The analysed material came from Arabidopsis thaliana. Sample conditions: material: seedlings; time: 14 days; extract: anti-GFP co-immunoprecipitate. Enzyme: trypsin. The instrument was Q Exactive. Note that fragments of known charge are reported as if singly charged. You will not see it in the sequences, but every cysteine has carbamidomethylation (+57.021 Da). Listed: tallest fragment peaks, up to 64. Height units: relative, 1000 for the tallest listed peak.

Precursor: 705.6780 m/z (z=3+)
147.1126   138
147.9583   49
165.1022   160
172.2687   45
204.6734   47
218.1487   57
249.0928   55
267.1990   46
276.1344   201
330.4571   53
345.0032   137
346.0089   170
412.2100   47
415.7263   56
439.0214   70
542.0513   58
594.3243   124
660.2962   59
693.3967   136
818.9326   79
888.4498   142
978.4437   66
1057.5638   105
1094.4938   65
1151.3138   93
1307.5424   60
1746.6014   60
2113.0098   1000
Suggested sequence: FQGM(+15.99)HGQQQVQHVFQTAK (confidence 90%)
Mods: oxidation on M4; Formula: C92H139N29O27S; Monoisotopic mass: 2114.0116 Da; Mass error: +0.3 ppm; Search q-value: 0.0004; Protein match: 2S seed storage protein 5 (SESA5, Q9FH31); Protein's organism: Arabidopsis thaliana; Stretches of unproven order: F1-Q2, G3-Q9, V10-Q11, F14-T16
Peak annotations: y1 = 147.1126 | y2 = 218.1487 | b2 = 276.1344 | y7++ = 415.7263 | y5 = 594.3243 | y6 = 693.3967 | y9 = 1057.5638